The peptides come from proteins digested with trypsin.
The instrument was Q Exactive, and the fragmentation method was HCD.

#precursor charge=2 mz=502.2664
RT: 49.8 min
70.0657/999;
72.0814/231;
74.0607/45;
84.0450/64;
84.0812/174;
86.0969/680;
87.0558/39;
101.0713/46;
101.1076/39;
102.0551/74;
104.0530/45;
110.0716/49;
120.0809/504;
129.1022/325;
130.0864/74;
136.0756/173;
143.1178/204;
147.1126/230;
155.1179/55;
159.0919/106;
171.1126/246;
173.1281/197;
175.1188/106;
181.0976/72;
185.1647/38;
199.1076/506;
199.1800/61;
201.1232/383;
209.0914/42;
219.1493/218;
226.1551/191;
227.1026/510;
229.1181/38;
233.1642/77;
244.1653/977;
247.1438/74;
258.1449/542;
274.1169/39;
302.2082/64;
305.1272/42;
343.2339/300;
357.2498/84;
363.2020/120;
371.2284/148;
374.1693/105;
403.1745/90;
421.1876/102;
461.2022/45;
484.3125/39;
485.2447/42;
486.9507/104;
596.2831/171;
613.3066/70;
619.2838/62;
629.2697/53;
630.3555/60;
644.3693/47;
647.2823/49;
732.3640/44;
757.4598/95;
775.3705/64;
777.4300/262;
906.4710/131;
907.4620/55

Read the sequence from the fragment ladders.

The neutral mass is 1002.518 Da for the 2+ precursor at m/z 502.2664.

y series (read from the C-terminus; start 19.018, water plus a proton):
y1 147.1126: +128.0948 = K
y2 244.1653: +97.0527 = P
y3 357.2498: +113.0845 = L/I
y5 630.3555: +273.1057 = a mass that would fit C(+57.02) + L/I, or S + W
y6 777.4300: +147.0745 = F
y7 906.4710: +129.0410 = E
From the last y ion up to MH+: 97.05 = P

b series, N-terminal end first, starting from the mass of a proton (1.007):
b2 227.1026: +226.0953 = a mass that would fit E + P
b3 374.1693: +147.0667 = F
b4 461.2022: +87.0329 = S
b5 647.2823: +186.0801 = W
Final b -> MH+ less water: 338.23 = a gap (residues unknown)

Peptide: PEFSWLPK | calculated mass: 1002.517 Da. Caveat: nothing in these steps tells L from I.

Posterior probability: 99%
Matched peaks: 70.0657 [imm. P]; 84.0450 [imm. E-H2O]; 84.0812 [imm. K-NH3]; 86.0969 [imm. L/I]; 101.1076 [imm. K]; 102.0551 [imm. E]; 120.0809 [imm. F]; 129.1022 [y1-H2O]; 130.0864 [y1-NH3]; 147.1126 [y1]; 159.0919 [imm. W]; 199.1076 [a2]; 209.0914 [b2-H2O]; 226.1551 [y2-H2O]; 227.1026 [b2]; 244.1653 [y2]; 274.1169 [int(SW)]; 357.2498 [y3]; 374.1693 [b3]; 403.1745 [int(FSW-H2O)]; 421.1876 [int(FSW)]; 461.2022 [b4]; 619.2838 [a5]; 629.2697 [b5-H2O]; 630.3555 [y5]; 647.2823 [b5]; 777.4300 [y6]; 906.4710 [y7]